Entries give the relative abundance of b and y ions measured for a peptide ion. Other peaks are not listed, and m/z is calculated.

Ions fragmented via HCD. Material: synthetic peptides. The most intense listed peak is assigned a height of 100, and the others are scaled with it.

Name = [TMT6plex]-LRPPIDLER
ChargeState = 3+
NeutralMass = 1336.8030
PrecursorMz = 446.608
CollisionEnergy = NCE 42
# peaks
- '175.119': 76 (y1)
- '250.181': 11 (b2^2)
- '298.708': 4 (b3^2)
- '304.162': 8 (y2)
- '343.254': 22 (b1)
- '347.234': 3 (b4^2)
- '371.708': 4 (y6^2)
- '403.776': 4 (b5^2)
- '417.246': 59 (y3)
- '420.235': 9 (y7^2)
- '461.290': 100 (b6^2)
- '498.285': 2 (y8^2)
- '499.355': 2 (b2)
- '517.832': 4 (b7^2)
- '532.273': 34 (y4)
- '582.353': 4 (b8^2)
- '645.357': 12 (y5)
- '742.409': 20 (y6)
- '839.462': 17 (y7)
- '921.572': 2 (b6)
$$$$

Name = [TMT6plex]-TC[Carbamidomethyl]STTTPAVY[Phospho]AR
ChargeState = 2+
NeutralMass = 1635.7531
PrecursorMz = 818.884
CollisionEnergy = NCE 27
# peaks
- '175.119': 42 (y1)
- '246.156': 12 (y2)
- '331.218': 26 (b1)
- '489.186': 17 (y3)
- '491.249': 13 (b2)
- '578.281': 13 (b3)
- '588.254': 9 (y4)
- '679.328': 16 (b4)
- '756.344': 100 (y6)
- '780.376': 22 (b5)
- '857.392': 18 (y7)
- '881.424': 64 (b6)
- '958.439': 11 (y8)
- '1049.513': 12 (b8)
- '1148.582': 21 (b9)
- '1462.649': 15 (b11)
$$$$

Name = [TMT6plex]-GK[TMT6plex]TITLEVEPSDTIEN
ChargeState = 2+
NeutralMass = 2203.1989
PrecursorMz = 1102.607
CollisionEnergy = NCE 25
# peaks
- '262.103': 4 (y2)
- '375.187': 3 (y3)
- '476.235': 3 (y4)
- '591.262': 2 (y5)
- '644.450': 3 (b2)
- '650.916': 15 (b8^2)
- '715.437': 55 (b9^2)
- '745.497': 2 (b3)
- '763.963': 8 (b10^2)
- '775.347': 68 (y7)
- '807.479': 9 (b11^2)
- '858.581': 8 (b4)
- '864.993': 57 (b12^2)
- '904.389': 12 (y8)
- '915.517': 54 (b13^2)
- '959.629': 5 (b5)
- '972.059': 63 (b14^2)
- '1003.458': 3 (y9)
- '1036.580': 100 (b15^2)
- '1072.713': 9 (b6)
- '1132.500': 2 (y10)
- '1201.756': 10 (b7)
- '1245.584': 1 (y11)
- '1300.824': 17 (b8)
- '1429.867': 35 (b9)
- '1613.951': 1 (b11)
$$$$

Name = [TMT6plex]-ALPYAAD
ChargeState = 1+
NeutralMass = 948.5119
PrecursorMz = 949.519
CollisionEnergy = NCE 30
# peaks
- '301.207': 16 (b1)
- '414.291': 100 (b2)
- '511.344': 4 (b3)
- '536.235': 17 (y5)
- '649.319': 10 (y6)
- '674.407': 14 (b4)
- '745.445': 29 (b5)
- '816.482': 27 (b6)
$$$$

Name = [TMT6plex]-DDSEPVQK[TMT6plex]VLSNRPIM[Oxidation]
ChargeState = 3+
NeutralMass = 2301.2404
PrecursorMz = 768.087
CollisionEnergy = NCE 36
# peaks
- '166.053': 23 (y1)
- '279.137': 5 (y2)
- '345.197': 41 (b1)
- '376.190': 23 (y3)
- '460.224': 91 (b2)
- '547.256': 23 (b3)
- '676.299': 100 (b4)
- '679.372': 55 (b8^2)
- '715.921': 9 (y10^2)
- '728.906': 41 (b9^2)
- '733.366': 9 (y6)
- '773.352': 9 (b5)
- '785.448': 27 (b10^2)
- '813.982': 14 (y12^2)
- '828.964': 9 (b11^2)
- '846.450': 9 (y7)
- '872.420': 14 (b6)
- '885.986': 18 (b12^2)
- '945.519': 5 (y8)
- '1000.478': 9 (b7)
$$$$

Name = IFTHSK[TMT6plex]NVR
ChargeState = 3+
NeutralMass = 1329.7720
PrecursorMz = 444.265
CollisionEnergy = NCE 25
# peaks
- '175.119': 4 (y1)
- '261.160': 11 (b2)
- '362.207': 2 (b3)
- '373.248': 2 (y4^2)
- '416.764': 24 (y5^2)
- '485.293': 30 (y6^2)
- '535.817': 100 (y7^2)
- '609.351': 48 (y8^2)
$$$$

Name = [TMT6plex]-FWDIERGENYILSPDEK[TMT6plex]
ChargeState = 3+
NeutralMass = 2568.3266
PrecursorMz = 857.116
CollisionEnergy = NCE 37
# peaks
- '359.203': 22 (y4^2)
- '376.276': 48 (y1)
- '377.239': 33 (b1)
- '402.719': 7 (y5^2)
- '505.318': 100 (y2)
- '538.790': 11 (b6^2)
- '563.318': 11 (b2)
- '620.345': 22 (y3)
- '631.822': 15 (b8^2)
- '678.345': 63 (b3)
- '688.843': 30 (b9^2)
- '717.398': 93 (y4)
- '770.375': 48 (b10^2)
- '791.429': 15 (b4)
- '804.430': 63 (y5)
- '825.438': 11 (y12^2)
- '826.917': 48 (b11^2)
- '883.459': 33 (b12^2)
- '917.514': 37 (y6)
- '920.472': 15 (b5)
- '926.975': 22 (b13^2)
- '946.502': 33 (y14^2)
- '975.502': 4 (b14^2)
- '1004.015': 7 (y15^2)
- '1030.598': 11 (y7)
- '1033.015': 19 (b15^2)
- '1097.055': 11 (y16^2)
$$$$

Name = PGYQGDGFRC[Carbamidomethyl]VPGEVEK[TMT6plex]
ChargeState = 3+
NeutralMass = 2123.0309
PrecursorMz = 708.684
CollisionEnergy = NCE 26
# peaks
- '155.081': 27 (b2)
- '318.145': 23 (b3)
- '376.276': 19 (y1)
- '444.255': 90 (y6^2)
- '446.203': 26 (b4)
- '505.318': 39 (y2)
- '569.740': 26 (b10^2)
- '604.387': 27 (y3)
- '618.252': 24 (b6)
- '619.275': 100 (b11^2)
- '651.856': 7 (y9^2)
- '667.801': 8 (b12^2)
- '696.312': 4 (b13^2)
- '725.390': 5 (y10^2)
- '733.429': 6 (y4)
- '753.900': 70 (y11^2)
- '760.833': 24 (b14^2)
- '790.451': 19 (y5)
- '810.367': 22 (b15^2)
- '811.414': 25 (y12^2)
- '839.925': 85 (y13^2)
- '887.504': 93 (y6)
- '903.954': 50 (y14^2)
- '985.486': 23 (y15^2)
- '1013.996': 36 (y16^2)
- '1237.542': 24 (b11)
$$$$